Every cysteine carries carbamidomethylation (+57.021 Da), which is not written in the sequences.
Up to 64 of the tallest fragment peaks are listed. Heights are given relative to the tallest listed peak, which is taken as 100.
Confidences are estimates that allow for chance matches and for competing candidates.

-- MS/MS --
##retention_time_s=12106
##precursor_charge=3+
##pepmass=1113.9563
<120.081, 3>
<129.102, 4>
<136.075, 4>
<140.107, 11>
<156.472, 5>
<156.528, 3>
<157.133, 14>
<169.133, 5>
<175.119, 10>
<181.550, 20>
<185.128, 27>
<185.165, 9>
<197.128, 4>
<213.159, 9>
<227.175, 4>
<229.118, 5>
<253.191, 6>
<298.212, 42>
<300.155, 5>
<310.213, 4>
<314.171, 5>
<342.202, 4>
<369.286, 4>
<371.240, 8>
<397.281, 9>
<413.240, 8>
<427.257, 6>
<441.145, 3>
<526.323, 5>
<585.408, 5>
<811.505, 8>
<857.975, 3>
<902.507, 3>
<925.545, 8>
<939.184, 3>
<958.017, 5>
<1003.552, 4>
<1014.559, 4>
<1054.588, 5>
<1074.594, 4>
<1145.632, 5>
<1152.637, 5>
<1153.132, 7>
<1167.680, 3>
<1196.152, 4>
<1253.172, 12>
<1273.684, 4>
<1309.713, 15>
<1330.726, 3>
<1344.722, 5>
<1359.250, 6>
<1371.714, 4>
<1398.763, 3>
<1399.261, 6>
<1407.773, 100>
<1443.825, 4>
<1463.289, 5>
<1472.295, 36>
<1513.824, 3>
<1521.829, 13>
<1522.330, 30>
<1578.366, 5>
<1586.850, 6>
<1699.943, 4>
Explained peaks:
| m/z | ion |
|---|---|
| 175.119 | y1 |
| 585.408 | y4 |
| 811.505 | y6 |
| 925.545 | y7 |
| 1054.588 | y8 |
| 1167.680 | y9 |
| 1330.726 | y10 |
| 1443.825 | y11 |
| 857.975 | y13++ |
| 958.017 | y15++ |
| 1014.559 | y16++ |
| 1152.637 | y18++ |
| 1196.152 | y19++ |
| 1253.172 | y20++ |
| 1309.713 | y21++ |
| 1359.250 | y22++ |
| 1407.773 | y23++ |
| 1472.295 | y24++ |
| 1521.829 | y25++ |
| 1578.366 | y26++ |
| 185.128 | b2 |
| 298.212 | b3 |
| 397.281 | b4 |
| 526.323 | b5 |
| 1398.763 | y23-H2O++ |
| 1399.261 | y23-NH3++ |
| 1463.289 | y24-H2O++ |
| 157.133 | a2 |
| 369.286 | a4 |
| 169.133 | internal PV-CO |
| 185.165 | internal LV-CO |
| 197.128 | internal PV |
| 213.159 | internal LV |
| 227.175 | internal LL |
| 229.118 | internal VE |
| 310.213 | internal PVI |
| 314.171 | internal LAE |
| 342.202 | internal LVE |
| 427.257 | internal EIK(+56.03) |
| 136.075 | imm(Y) |
| 1153.132 | y18++ iso1 |
| 1522.330 | y25++ iso1 |
Putative peptide: ALLVEPVINSYLLAERDLYLENPEIK(+56.03)IR
Chance of being right: 0.75
Competing matches: something else [0.25]
Neutral mass: 3338.847 Da

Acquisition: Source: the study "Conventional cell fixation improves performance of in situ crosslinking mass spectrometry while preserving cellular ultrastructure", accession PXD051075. The study's record names Escherichia coli and Homo sapiens. The sample: strain: A549; material: cells; treatment: no fixation; dose: 1 mM labeling reagent; time: 30 min labeling; medium: Ham's F-12K with 10% FBS. Protein digestion was performed with trypsin. MS instrument: Orbitrap Eclipse | fragmentation: HCD.